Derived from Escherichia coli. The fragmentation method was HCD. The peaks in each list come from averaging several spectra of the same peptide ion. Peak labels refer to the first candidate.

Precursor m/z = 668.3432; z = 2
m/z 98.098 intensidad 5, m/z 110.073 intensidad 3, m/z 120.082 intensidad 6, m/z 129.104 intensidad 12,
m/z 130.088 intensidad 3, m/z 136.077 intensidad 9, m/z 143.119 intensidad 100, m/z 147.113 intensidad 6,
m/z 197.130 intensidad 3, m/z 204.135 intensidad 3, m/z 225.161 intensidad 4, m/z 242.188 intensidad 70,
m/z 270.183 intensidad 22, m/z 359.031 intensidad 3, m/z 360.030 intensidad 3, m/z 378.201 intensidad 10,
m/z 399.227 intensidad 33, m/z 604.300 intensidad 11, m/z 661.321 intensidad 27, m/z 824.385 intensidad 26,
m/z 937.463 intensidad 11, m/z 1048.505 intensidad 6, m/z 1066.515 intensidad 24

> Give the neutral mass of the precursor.
Evaluating 2 × (m/z − 1.00728) gives 1334.672 Da.

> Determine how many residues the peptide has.
Residue count: 12.

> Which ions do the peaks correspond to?
143.119 a1, 242.188 a2, 399.227 b3, 661.321 y7, 824.385 y8, 1066.515 y10, 270.183 b2, 129.104 y1-H2O, 937.463 y9, 604.300 y6, 378.201 y4, 136.077 Y immonium, 1048.505 y10-H2O, 147.113 y1, 204.135 y2, 130.088 y1-NH3

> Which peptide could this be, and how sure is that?
(+57.02)-IVEIYGPESSGK (99%)

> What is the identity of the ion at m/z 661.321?
m/z 661.321, ion y7, the last 7 residues (GPESSGK), charge 1+.